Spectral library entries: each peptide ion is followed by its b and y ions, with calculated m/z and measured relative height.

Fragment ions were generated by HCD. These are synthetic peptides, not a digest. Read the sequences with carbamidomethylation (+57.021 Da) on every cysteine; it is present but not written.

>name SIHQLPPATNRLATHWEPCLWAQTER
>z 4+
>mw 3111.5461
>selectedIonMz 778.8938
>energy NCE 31
| mz | Int. | assignment |
| ---: | ---: | ---: |
| 175.119 | 16 | y1 |
| 201.123 | 6 | b2 |
| 304.162 | 3 | y2 |
| 395.696 | 3 | y6(2+) |
| 405.209 | 9 | y3 |
| 466.241 | 3 | b4 |
| 532.253 | 3 | y8(2+) |
| 533.268 | 14 | y4 |
| 546.634 | 8 | b15(3+) |
| 580.779 | 100 | y9(2+) |
| 604.305 | 49 | y5 |
| 608.660 | 21 | b16(3+) |
| 651.674 | 62 | b17(3+) |
| 664.875 | 4 | b12(2+) |
| 684.025 | 7 | b18(3+) |
| 737.369 | 14 | b19(3+) |
| 750.918 | 14 | b14(2+) |
| 790.384 | 54 | y6 |
| 819.447 | 32 | b15(2+) |
| 903.455 | 27 | b23(3+) |
| 903.468 | 27 | y7 |
| 912.487 | 7 | b16(2+) |
| 945.515 | 4 | b9 |
| 977.008 | 30 | b17(2+) |
| 1063.499 | 14 | y8 |
| 1160.552 | 89 | y9 |
| 1289.594 | 9 | y10 |
$$$$

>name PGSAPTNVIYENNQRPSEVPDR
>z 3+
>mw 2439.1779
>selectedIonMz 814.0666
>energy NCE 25
| mz | Int. | assignment |
| ---: | ---: | ---: |
| 155.081 | 5 | b2 |
| 175.119 | 8 | y1 |
| 242.114 | 9 | b3 |
| 313.151 | 21 | b4 |
| 387.199 | 1 | y3 |
| 410.203 | 1 | b5 |
| 486.267 | 3 | y4 |
| 511.251 | 1 | b6 |
| 599.302 | 1 | y10(2+) |
| 625.294 | 2 | b7 |
| 656.324 | 6 | y11(2+) |
| 720.845 | 4 | y12(2+) |
| 724.362 | 4 | b8 |
| 799.394 | 4 | y7 |
| 802.377 | 15 | y13(2+) |
| 821.403 | 1 | b15(2+) |
| 837.446 | 2 | b9 |
| 858.919 | 25 | y14(2+) |
| 908.453 | 8 | y15(2+) |
| 965.474 | 6 | y16(2+) |
| 977.966 | 2 | b18(2+) |
| 1000.510 | 1 | b10 |
| 1015.998 | 8 | y17(2+) |
| 1027.500 | 1 | b19(2+) |
| 1064.525 | 100 | y18(2+) |
| 1100.043 | 7 | y19(2+) |
| 1129.552 | 1 | b11 |
| 1133.540 | 4 | b21(2+) |
| 1143.559 | 9 | y20(2+) |
| 1172.070 | 14 | y21(2+) |
$$$$

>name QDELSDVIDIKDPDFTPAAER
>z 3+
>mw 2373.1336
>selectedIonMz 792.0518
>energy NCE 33
| mz | Int. | assignment |
| ---: | ---: | ---: |
| 175.119 | 12 | y1 |
| 244.093 | 13 | b2 |
| 272.148 | 5 | y5(2+) |
| 304.162 | 2 | y2 |
| 373.135 | 8 | b3 |
| 375.199 | 3 | y3 |
| 446.236 | 3 | y4 |
| 486.219 | 12 | b4 |
| 502.246 | 10 | y9(2+) |
| 543.289 | 46 | y5 |
| 623.807 | 14 | y11(2+) |
| 644.336 | 15 | y6 |
| 680.349 | 11 | y12(2+) |
| 686.336 | 6 | b12(2+) |
| 737.862 | 6 | y13(2+) |
| 791.405 | 37 | y7 |
| 906.432 | 8 | y8 |
| 944.968 | 10 | y17(2+) |
| 1000.478 | 3 | b18(2+) |
| 1003.484 | 100 | y9 |
| 1015.458 | 4 | b9 |
| 1100.518 | 3 | b20(2+) |
| 1118.511 | 34 | y10 |
| 1123.545 | 2 | y20(2+) |
| 1246.606 | 20 | y11 |
| 1359.690 | 7 | y12 |
| 1371.664 | 3 | b12 |
| 1474.717 | 7 | y13 |
$$$$

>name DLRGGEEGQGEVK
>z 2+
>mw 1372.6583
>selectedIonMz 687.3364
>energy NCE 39
| mz | Int. | assignment |
| ---: | ---: | ---: |
| 147.113 | 100 | y1 |
| 229.118 | 10 | b2 |
| 246.181 | 66 | y2 |
| 314.656 | 1 | b6(2+) |
| 375.224 | 3 | y3 |
| 379.177 | 6 | b7(2+) |
| 385.219 | 20 | b3 |
| 407.688 | 8 | b8(2+) |
| 432.245 | 18 | y4 |
| 442.241 | 4 | b4 |
| 471.717 | 5 | b9(2+) |
| 499.262 | 6 | b5 |
| 500.228 | 15 | b10(2+) |
| 560.304 | 1 | y5 |
| 573.281 | 1 | y11(2+) |
| 617.325 | 8 | y6 |
| 628.305 | 35 | b6 |
| 629.823 | 30 | y12(2+) |
| 746.368 | 3 | y7 |
| 757.348 | 48 | b7 |
| 814.369 | 37 | b8 |
| 932.432 | 2 | y9 |
| 942.428 | 19 | b9 |
| 989.453 | 9 | y10 |
| 999.449 | 48 | b10 |
| 1128.492 | 91 | b11 |
| 1227.560 | 5 | b12 |
$$$$

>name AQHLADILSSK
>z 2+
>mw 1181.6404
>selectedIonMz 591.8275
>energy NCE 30
| mz | Int. | assignment |
| ---: | ---: | ---: |
| 147.113 | 15 | y1 |
| 200.103 | 14 | b2 |
| 234.145 | 13 | y2 |
| 321.177 | 18 | y3 |
| 337.162 | 34 | b3 |
| 434.261 | 6 | y4 |
| 450.246 | 11 | b4 |
| 492.280 | 100 | y9(2+) |
| 521.283 | 4 | b5 |
| 547.345 | 9 | y5 |
| 556.309 | 2 | y10(2+) |
| 636.310 | 9 | b6 |
| 662.372 | 8 | y6 |
| 733.409 | 43 | y7 |
| 749.394 | 10 | b7 |
| 846.493 | 38 | y8 |
| 862.478 | 6 | b8 |
| 949.510 | 1 | b9 |
| 983.552 | 31 | y9 |
| 1036.542 | 1 | b10 |
$$$$

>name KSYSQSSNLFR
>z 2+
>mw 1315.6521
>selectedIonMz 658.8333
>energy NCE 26
| mz | Int. | assignment |
| ---: | ---: | ---: |
| 175.119 | 20 | y1 |
| 216.134 | 20 | b2 |
| 322.187 | 11 | y2 |
| 379.198 | 13 | b3 |
| 426.222 | 1 | y7(2+) |
| 435.271 | 4 | y3 |
| 466.230 | 5 | b4 |
| 469.738 | 1 | y8(2+) |
| 549.314 | 6 | y4 |
| 551.270 | 6 | y9(2+) |
| 594.288 | 7 | b5 |
| 594.786 | 3 | y10(2+) |
| 636.346 | 24 | y5 |
| 681.320 | 5 | b6 |
| 723.378 | 52 | y6 |
| 768.352 | 1 | b7 |
| 851.437 | 28 | y7 |
| 882.395 | 3 | b8 |
| 938.469 | 59 | y8 |
| 995.479 | 7 | b9 |
| 1101.532 | 58 | y9 |
| 1142.548 | 8 | b10 |
| 1188.564 | 100 | y10 |
$$$$

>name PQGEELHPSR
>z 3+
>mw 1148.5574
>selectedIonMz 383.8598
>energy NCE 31
| mz | Int. | assignment |
| ---: | ---: | ---: |
| 175.119 | 20 | y1 |
| 180.106 | 5 | y3(2+) |
| 226.119 | 12 | b2 |
| 248.635 | 12 | y4(2+) |
| 262.151 | 5 | y2 |
| 283.140 | 3 | b3 |
| 305.177 | 5 | y5(2+) |
| 359.204 | 100 | y3 |
| 369.698 | 3 | y6(2+) |
| 396.188 | 2 | b7(2+) |
| 412.183 | 5 | b4 |
| 462.730 | 14 | y8(2+) |
| 496.263 | 31 | y4 |
| 526.760 | 4 | y9(2+) |
| 541.225 | 7 | b5 |
| 609.347 | 7 | y5 |
| 654.309 | 4 | b6 |
| 738.389 | 5 | y6 |
| 867.432 | 3 | y7 |
| 924.453 | 4 | y8 |
$$$$

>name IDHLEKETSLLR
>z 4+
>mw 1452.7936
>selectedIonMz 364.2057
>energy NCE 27
| mz | Int. | assignment |
| ---: | ---: | ---: |
| 144.605 | 1 | y2(2+) |
| 175.119 | 30 | y1 |
| 201.147 | 3 | y3(2+) |
| 229.118 | 1 | b2 |
| 240.134 | 6 | b4(2+) |
| 244.663 | 1 | y4(2+) |
| 288.203 | 100 | y2 |
| 295.187 | 1 | y5(2+) |
| 322.835 | 1 | b8(3+) |
| 366.177 | 25 | b3 |
| 401.287 | 45 | y3 |
| 409.235 | 15 | y10(3+) |
| 423.756 | 10 | y7(2+) |
| 433.224 | 4 | b7(2+) |
| 447.577 | 95 | y11(3+) |
| 479.261 | 13 | b4 |
| 483.748 | 2 | b8(2+) |
| 488.319 | 45 | y4 |
| 527.264 | 5 | b9(2+) |
| 544.819 | 22 | y9(2+) |
| 589.367 | 37 | y5 |
| 608.304 | 7 | b5 |
| 718.409 | 14 | y6 |
| 736.399 | 1 | b6 |
| 846.504 | 4 | y7 |
| 865.441 | 1 | b7 |
$$$$

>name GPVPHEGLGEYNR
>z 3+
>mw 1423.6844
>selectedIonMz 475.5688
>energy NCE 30
| mz | Int. | assignment |
| ---: | ---: | ---: |
| 155.081 | 56 | b2 |
| 175.119 | 27 | y1 |
| 254.150 | 10 | b3 |
| 452.225 | 28 | y3 |
| 537.752 | 60 | y9(2+) |
| 586.278 | 100 | y10(2+) |
| 635.812 | 21 | y11(2+) |
| 638.289 | 40 | y5 |
| 808.395 | 26 | y7 |
| 937.437 | 33 | y8 |
$$$$

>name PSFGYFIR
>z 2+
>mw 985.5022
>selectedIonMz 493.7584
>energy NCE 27
| mz | Int. | assignment |
| ---: | ---: | ---: |
| 175.119 | 6 | y1 |
| 185.092 | 39 | b2 |
| 288.203 | 2 | y2 |
| 332.160 | 3 | b3 |
| 389.182 | 2 | b4 |
| 401.716 | 2 | y6(2+) |
| 435.271 | 8 | y3 |
| 552.245 | 1 | b5 |
| 598.335 | 11 | y4 |
| 655.356 | 47 | y5 |
| 699.314 | 1 | b6 |
| 802.425 | 83 | y6 |
| 812.398 | 1 | b7 |
| 889.457 | 100 | y7 |
$$$$

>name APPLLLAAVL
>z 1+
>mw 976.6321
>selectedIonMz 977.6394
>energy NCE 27
| mz | Int. | assignment |
| ---: | ---: | ---: |
| 231.170 | 1 | y2 |
| 266.150 | 2 | b3 |
| 379.234 | 7 | b4 |
| 492.318 | 20 | b5 |
| 605.402 | 39 | b6 |
| 676.439 | 50 | b7 |
| 747.476 | 70 | b8 |
| 809.549 | 5 | y8 |
| 846.545 | 100 | b9 |
| 906.602 | 9 | y9 |
$$$$

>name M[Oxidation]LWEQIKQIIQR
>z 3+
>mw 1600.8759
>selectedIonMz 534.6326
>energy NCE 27
| mz | Int. | assignment |
| ---: | ---: | ---: |
| 175.119 | 3 | y1 |
| 208.634 | 1 | y3(2+) |
| 261.127 | 12 | b2 |
| 265.176 | 1 | y4(2+) |
| 303.178 | 4 | y2 |
| 329.206 | 1 | y5(2+) |
| 393.253 | 8 | y6(2+) |
| 416.262 | 12 | y3 |
| 447.206 | 6 | b3 |
| 449.795 | 3 | y7(2+) |
| 473.247 | 1 | b7(2+) |
| 513.825 | 9 | y8(2+) |
| 529.346 | 7 | y4 |
| 537.276 | 2 | b8(2+) |
| 576.249 | 1 | b4 |
| 578.346 | 30 | y9(2+) |
| 593.818 | 1 | b9(2+) |
| 657.404 | 16 | y5 |
| 671.385 | 100 | y10(2+) |
| 704.307 | 2 | b5 |
| 727.928 | 18 | y11(2+) |
| 785.499 | 4 | y6 |
| 817.391 | 2 | b6 |
| 898.583 | 1 | y7 |
| 945.486 | 1 | b7 |
| 1026.642 | 1 | y8 |
| 1073.545 | 1 | b8 |
| 1155.684 | 1 | y9 |
| 1186.629 | 1 | b9 |
$$$$

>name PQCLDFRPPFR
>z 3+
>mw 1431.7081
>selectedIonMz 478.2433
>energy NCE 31
| mz | Int. | assignment |
| ---: | ---: | ---: |
| 175.119 | 8 | y1 |
| 226.119 | 13 | b2 |
| 258.650 | 2 | y4(2+) |
| 322.187 | 1 | y2 |
| 336.701 | 1 | y5(2+) |
| 386.149 | 4 | b3 |
| 410.235 | 100 | y6(2+) |
| 419.240 | 1 | y3 |
| 459.219 | 1 | b7(2+) |
| 467.748 | 4 | y7(2+) |
| 516.293 | 15 | y4 |
| 524.290 | 5 | y8(2+) |
| 604.306 | 42 | y9(2+) |
| 614.260 | 14 | b5 |
| 629.805 | 1 | b10(2+) |
| 668.335 | 37 | y10(2+) |
| 819.462 | 1 | y6 |
$$$$